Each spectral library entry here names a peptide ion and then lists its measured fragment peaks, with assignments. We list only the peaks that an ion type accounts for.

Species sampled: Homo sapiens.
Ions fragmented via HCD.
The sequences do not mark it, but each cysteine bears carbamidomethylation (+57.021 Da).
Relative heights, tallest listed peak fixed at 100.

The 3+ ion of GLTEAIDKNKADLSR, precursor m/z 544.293
[102.055,27.3] = imm. E
[143.117,100.0] = a2
[171.112,33.0] = b2
[175.118,23.1] = y1
[302.133,20.8] = int(TEA)
[375.232,11.5] = y3
[466.266,20.6] = y8^2
[490.259,25.2] = y4
[523.780,29.1] = y9^2
[538.294,8.3] = parent-H2O^3
[561.294,47.3] = y5
[580.326,19.8] = y10^2
[607.333,18.9] = y11-NH3^2
[615.843,74.1] = y11^2
[671.366,7.9] = y12-H2O^2
[680.361,40.5] = y12^2
[689.388,10.6] = y6
[730.883,68.8] = y13^2
[803.435,8.8] = y7
[1046.549,11.4] = y9
Confidence: 0.99

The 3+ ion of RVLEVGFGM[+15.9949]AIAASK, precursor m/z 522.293
[120.082,87.2] = imm. F
[129.103,20.4] = y1-H2O
[130.087,9.4] = y1-NH3
[147.113,15.9] = y1
[177.103,11.7] = int(GF-CO)
[205.065,7.6] = int(GM[+15.9949])
[205.097,6.0] = int(GF)
[234.146,18.4] = y2
[276.101,8.1] = int(GM[+15.9949]A)
[305.183,13.8] = y3
[369.262,9.6] = b3
[376.221,33.1] = y4
[470.311,5.7] = a4
[489.307,21.3] = y5
[498.306,63.8] = b4
[500.957,8.0] = parent-CH4SO^3
[560.342,42.9] = y6
[569.384,9.4] = a5
[597.375,20.1] = b5
[626.401,9.3] = a6
[636.389,6.2] = b6-H2O
[643.376,6.4] = y7-CH4SO
[654.396,100.0] = b6
[700.400,21.6] = y8-CH4SO
[707.380,10.2] = y7
[764.398,32.5] = y8
[773.474,14.7] = a7
[801.467,14.4] = b7
[858.488,28.9] = b8
[968.489,8.0] = y10
Confidence: 0.99